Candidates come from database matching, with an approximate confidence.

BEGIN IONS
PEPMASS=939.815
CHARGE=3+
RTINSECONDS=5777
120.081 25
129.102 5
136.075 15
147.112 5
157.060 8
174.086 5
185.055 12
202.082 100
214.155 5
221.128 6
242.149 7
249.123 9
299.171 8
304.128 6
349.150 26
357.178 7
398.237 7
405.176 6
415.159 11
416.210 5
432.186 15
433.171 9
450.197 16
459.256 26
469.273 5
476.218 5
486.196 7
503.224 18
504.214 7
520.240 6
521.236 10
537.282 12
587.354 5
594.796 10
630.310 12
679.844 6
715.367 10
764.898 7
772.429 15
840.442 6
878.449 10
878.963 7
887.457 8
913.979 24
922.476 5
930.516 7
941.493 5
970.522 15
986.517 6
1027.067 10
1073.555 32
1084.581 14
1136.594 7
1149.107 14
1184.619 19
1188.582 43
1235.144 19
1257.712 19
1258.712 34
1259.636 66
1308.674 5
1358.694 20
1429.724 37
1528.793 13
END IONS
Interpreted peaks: 202.08 b2, 1188.58 y12, 1429.72 y15, 1073.56 y11, 459.26 y5, 349.15 b3, 120.08 imm F, 913.98 y19++, 1358.69 y14, 1235.14 y25++, 1184.62 y24++, 503.22 b5-H2O, 450.20 b4, 772.43 y8, 432.19 b4-H2O, 970.52 y20++, 1149.11 y23++, 1084.58 y22++, 1528.79 y16, 630.31 y13++, 537.28 y11++, 185.06 b2-NH3, 715.37 y15++, 521.24 b5, 1027.07 y21++, 594.80 y12++, 433.17 b4-NH3, 249.12 internal FT, 887.46 y9, 299.17 internal LAN, 764.90 y16++, 504.21 b5-NH3, 398.24 internal ANLV, 357.18 internal AVAN[+0.9840], 242.15 internal AVA, 986.52 y10, 221.13 y5-H2O++, 679.84 y14++, 1308.67 y26++, 129.10 y1-H2O, 174.09 a2, 587.35 y6, 147.11 y1
Likeliest peptide: SNFTAEDLLANLVAVAN[+0.9840]SVDANKPSGAK
Conf.: firm
Alternative assignments: -
Molecular formula: C121H197N33O44; Bonds covered: 20 of 27; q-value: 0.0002; Order taken from the database: S1-N2, A10-L12, A21-N22, P24-A27

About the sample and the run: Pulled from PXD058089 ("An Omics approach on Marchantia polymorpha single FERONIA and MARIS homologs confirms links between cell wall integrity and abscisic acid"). organism=Marchantia polymorpha. Conditions of this sample: run type: fraction series; material: thallus with rhizoids; pooled conditions: Tak-1, Tak-2, Mpfer-1, Mpmri-1; extract: strong cation exchange fractionation; fraction: SCX fraction 7. Peptides were generated by digestion with trypsin. Spectra were acquired by HCD fragmentation; the instrument was Q Exactive Plus.